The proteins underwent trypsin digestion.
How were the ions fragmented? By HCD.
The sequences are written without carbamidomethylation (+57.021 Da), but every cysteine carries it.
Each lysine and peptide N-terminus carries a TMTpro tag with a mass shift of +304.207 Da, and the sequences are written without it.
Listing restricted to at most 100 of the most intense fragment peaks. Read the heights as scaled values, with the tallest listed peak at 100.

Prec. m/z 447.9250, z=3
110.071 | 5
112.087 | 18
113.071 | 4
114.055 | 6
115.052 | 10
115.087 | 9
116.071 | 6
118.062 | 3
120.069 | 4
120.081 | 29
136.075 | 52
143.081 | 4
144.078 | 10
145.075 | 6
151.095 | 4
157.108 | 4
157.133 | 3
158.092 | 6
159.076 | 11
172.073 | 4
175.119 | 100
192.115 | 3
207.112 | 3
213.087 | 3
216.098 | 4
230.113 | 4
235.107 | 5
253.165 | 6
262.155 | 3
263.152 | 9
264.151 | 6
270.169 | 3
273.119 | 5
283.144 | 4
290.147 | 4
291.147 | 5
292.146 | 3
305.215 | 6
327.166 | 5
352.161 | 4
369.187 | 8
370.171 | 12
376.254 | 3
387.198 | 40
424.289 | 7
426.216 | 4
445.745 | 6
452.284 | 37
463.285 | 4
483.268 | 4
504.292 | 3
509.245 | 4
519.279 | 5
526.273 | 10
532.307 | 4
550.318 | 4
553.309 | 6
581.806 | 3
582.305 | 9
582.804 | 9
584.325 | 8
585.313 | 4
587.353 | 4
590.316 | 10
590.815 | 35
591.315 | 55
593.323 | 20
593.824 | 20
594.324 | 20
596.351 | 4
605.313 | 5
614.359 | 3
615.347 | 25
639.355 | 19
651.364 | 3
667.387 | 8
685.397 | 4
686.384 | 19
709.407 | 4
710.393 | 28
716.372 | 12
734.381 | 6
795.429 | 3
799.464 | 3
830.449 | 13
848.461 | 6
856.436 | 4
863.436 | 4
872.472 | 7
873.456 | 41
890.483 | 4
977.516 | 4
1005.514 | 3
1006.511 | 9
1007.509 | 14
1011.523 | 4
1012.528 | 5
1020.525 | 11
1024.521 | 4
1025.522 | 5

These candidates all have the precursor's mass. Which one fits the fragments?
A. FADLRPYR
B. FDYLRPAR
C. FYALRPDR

Choice C, FYALRPDR.

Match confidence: 99%
What each peak is: 175.119 [y(1)]; 290.147 [y(2)]; 387.198 [y(3)]; 890.483 [y(7)]; 445.745 [y(7)++]; 452.284 [b(1)]; 615.347 [b(2)]; 686.384 [b(3)]; 799.464 [b(4)]; 584.325 [b(7)++]; 157.108 [y(1)-H2O]; 158.092 [y(1)-NH3]; 273.119 [y(2)-NH3]; 369.187 [y(3)-H2O]; 370.171 [y(3)-NH3]; 526.273 [y(4)-NH3]; 263.152 [y(4)-H2O++]; 639.355 [y(5)-NH3]; 709.407 [y(6)-H2O]; 710.393 [y(6)-NH3]; 872.472 [y(7)-H2O]; 873.456 [y(7)-NH3]; 424.289 [a(1)]; 587.353 [a(2)]; 207.112 [internal YA-CO]; 213.087 [internal PD]; 235.107 [internal YA]; 504.292 [internal YALR]; 112.087 [immonium R-NH3]; 120.081 [immonium F]; 136.075 [immonium Y]; 305.215 [cleaved tag]